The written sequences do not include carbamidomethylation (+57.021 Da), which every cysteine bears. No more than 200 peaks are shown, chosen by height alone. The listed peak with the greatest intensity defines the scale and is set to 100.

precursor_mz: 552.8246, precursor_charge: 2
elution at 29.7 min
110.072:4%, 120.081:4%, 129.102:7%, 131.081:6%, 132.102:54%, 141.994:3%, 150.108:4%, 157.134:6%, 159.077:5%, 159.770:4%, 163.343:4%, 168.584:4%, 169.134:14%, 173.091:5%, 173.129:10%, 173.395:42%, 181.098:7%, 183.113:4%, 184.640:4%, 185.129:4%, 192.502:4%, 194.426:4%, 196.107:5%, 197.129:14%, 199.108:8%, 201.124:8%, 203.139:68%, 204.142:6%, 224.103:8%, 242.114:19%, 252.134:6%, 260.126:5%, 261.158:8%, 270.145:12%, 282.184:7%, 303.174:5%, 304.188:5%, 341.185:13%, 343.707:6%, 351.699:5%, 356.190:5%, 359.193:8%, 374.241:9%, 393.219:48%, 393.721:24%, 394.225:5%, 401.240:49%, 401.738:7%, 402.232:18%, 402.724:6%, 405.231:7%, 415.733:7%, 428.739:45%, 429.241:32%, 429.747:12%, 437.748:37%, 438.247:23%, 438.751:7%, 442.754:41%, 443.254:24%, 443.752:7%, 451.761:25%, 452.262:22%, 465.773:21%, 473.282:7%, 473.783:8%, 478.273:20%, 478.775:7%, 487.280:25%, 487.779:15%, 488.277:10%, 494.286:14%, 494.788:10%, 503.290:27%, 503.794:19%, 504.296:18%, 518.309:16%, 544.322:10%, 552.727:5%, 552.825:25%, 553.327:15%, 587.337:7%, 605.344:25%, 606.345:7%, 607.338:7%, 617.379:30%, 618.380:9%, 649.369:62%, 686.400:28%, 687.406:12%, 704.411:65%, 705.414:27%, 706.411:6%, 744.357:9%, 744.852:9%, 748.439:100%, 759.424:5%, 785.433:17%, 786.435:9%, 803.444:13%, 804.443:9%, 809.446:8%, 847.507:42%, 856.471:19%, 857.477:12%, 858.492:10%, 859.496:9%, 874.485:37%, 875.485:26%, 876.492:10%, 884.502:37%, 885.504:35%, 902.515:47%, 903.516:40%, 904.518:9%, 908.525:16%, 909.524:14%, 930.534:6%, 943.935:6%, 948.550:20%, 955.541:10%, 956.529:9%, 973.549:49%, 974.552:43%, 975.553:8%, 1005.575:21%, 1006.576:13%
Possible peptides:
- VPVAHLSPTAL, probability 0.99
Modifications: none
Calculated mass: 1103.6339 Da
Precursor mass error: +0.7 ppm
Matched intensity: 55%
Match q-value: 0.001
Protein: Bacterial membrane protein YfhO (FEAC_03120, A0A0D8FXK0)
Position in protein: 613-623
Organism: Ferrimicrobium acidiphilum
Precursor neutral mass: 1103.635 Da
Order not shown by the fragments: A4-L6
Ion assignments:
immonium H 110.072
y1 132.102
a2 169.134
TA internal 173.091
LS-28 internal 173.129
PT-18 internal 181.098
LS-18 internal 183.113
y2-18 185.129
b2 197.129
PT internal 199.108
LS internal 201.124
y2 203.139
y2 iso1 204.142
PTA-18 internal 252.134
PTA internal 270.145
y3 304.188
b7-18^2 343.707
y4 401.240
y8^2 405.231
b9-18^2 442.754
b9-18^2 iso1 443.254
b9-18^2 iso2 443.752
b9^2 451.761
b9^2 iso1 452.262
b10-18^2 478.273
b10-18^2 iso1 478.775
b10^2 487.280
b10^2 iso1 487.779
b10^2 iso2 488.277
y10-18^2 494.286
y10-18^2 iso1 494.788
y10^2 503.290
y10^2 iso1 503.794
y10^2 iso2 504.296
PVAHL internal 518.309
parent^2 552.825
parent^2 iso1 553.327
PVAHLS internal 605.344
PVAHLS internal iso1 606.345
b6 617.379
b6 iso1 618.380
b7-18 686.400
b7-18 iso1 687.406
b7 704.411
b7 iso1 705.414
b7 iso2 706.411
y8 809.446
b9-18 884.502
b9-18 iso1 885.504
b9 902.515
b9 iso1 903.516
b9 iso2 904.518
y9 908.525
y9 iso1 909.524
b10-18 955.541
b10 973.549
b10 iso1 974.552
b10 iso2 975.553
y10 1005.575
y10 iso1 1006.576

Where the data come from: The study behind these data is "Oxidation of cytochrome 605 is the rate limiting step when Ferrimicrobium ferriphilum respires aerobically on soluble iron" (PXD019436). The biological source of the sample is Ferrimicrobium acidiphilum DSM 19497. Conditions of this sample: run type: fraction series; strain: DSM 19497; material: cells; fraction: basic reverse phase fraction 10. Enzyme: trypsin. The measurements used Orbitrap Fusion as the mass spectrometer and HCD for fragmentation.